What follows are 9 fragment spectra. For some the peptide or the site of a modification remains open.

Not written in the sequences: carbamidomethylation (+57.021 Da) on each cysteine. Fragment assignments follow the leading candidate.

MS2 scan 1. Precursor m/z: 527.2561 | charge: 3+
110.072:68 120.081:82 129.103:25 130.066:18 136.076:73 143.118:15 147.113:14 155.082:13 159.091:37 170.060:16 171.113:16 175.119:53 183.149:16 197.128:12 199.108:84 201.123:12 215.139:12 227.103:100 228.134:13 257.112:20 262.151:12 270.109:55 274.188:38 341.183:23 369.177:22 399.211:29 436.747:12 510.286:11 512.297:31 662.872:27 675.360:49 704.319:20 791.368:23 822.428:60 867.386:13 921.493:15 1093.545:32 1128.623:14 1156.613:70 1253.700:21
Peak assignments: nothing assigned
Possible identities: none found

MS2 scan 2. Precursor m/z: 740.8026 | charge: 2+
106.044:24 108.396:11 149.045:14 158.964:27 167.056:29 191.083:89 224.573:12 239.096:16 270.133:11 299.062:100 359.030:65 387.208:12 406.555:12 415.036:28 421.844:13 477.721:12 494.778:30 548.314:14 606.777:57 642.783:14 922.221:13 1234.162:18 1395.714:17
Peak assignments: nothing assigned
Possible identities: no reliable match

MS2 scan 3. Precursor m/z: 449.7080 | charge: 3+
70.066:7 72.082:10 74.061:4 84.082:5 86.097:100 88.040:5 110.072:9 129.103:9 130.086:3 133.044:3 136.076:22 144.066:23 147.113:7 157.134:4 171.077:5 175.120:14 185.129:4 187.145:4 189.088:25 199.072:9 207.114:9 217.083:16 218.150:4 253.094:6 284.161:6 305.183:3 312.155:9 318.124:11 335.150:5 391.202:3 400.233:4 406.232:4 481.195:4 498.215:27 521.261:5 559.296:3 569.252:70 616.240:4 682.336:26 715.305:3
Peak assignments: nothing assigned
Possible identities: none found

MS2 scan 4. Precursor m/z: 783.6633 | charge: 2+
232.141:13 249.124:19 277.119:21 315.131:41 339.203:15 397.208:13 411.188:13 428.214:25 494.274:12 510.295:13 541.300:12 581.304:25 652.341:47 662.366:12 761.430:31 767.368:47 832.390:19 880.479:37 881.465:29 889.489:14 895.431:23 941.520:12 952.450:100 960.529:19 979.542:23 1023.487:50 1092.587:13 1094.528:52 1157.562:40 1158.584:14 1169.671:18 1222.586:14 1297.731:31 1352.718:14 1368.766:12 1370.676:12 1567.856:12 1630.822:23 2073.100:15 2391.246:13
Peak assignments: nothing assigned
Possible identities: unknown

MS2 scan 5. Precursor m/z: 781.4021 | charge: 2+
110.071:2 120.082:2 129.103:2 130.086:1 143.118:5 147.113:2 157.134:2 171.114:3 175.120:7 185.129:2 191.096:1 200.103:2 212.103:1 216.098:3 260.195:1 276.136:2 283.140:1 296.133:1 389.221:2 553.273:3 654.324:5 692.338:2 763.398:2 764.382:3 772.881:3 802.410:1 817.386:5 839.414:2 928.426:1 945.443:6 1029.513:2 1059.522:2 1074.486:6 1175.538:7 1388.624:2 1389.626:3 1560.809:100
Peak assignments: nothing assigned
Possible identities: unknown

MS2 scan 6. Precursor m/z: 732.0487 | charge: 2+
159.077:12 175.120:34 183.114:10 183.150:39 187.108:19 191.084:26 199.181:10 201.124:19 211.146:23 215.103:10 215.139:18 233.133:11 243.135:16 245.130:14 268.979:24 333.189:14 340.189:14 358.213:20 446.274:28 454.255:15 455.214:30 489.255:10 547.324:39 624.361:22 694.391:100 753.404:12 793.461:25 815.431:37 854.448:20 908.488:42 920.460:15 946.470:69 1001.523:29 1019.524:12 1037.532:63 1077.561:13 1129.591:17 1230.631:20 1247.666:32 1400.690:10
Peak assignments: nothing assigned
Possible identities: no peptide assigned

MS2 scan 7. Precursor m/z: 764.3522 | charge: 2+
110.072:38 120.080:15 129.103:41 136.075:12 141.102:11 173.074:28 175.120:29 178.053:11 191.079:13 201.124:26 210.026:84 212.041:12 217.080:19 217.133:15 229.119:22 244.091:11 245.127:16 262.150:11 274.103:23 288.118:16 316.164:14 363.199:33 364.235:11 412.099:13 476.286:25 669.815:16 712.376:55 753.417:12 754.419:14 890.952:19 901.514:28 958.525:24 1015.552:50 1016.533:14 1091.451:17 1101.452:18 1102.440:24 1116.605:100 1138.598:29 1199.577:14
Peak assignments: nothing assigned
Possible identities: unassigned

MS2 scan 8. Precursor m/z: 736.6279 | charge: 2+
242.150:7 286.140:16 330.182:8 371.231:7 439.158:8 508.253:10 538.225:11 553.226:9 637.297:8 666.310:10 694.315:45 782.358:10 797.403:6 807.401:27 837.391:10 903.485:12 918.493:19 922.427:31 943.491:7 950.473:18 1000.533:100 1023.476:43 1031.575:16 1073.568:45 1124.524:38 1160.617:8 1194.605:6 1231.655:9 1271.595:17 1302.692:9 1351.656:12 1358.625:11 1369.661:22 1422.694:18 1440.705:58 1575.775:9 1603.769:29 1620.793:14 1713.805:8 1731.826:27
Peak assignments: nothing assigned
Possible identities: no reliable match

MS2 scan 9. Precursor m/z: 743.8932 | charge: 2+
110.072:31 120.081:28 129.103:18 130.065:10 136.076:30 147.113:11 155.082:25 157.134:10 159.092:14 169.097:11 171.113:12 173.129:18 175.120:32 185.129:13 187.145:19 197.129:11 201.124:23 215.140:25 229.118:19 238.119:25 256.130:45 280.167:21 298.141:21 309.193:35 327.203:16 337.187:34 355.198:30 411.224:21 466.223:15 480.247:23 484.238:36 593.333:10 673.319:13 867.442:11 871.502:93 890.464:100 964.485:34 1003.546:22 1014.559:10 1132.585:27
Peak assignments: 484.238 = b4 | 337.187 = b3-H2O | 175.120 = y1 | 355.198 = b3 | 1132.585 = y10 | 1003.546 = y9 | 327.203 = a3 | 466.223 = b4-H2O
Possible identities:
1. KPEEACVVVRGSR (possible)

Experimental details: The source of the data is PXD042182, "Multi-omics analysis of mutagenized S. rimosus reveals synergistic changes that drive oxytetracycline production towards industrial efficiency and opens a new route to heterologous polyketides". Sample from Streptomyces rimosus subsp. rimosus. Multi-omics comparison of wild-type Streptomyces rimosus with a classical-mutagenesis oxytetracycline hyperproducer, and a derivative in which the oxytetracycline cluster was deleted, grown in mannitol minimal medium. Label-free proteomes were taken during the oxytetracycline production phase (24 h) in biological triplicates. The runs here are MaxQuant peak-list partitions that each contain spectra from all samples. Proteins were digested with trypsin. What were the spectra measured on? Q Exactive HF. Charge deconvolution was applied to those fragments whose charge was readable.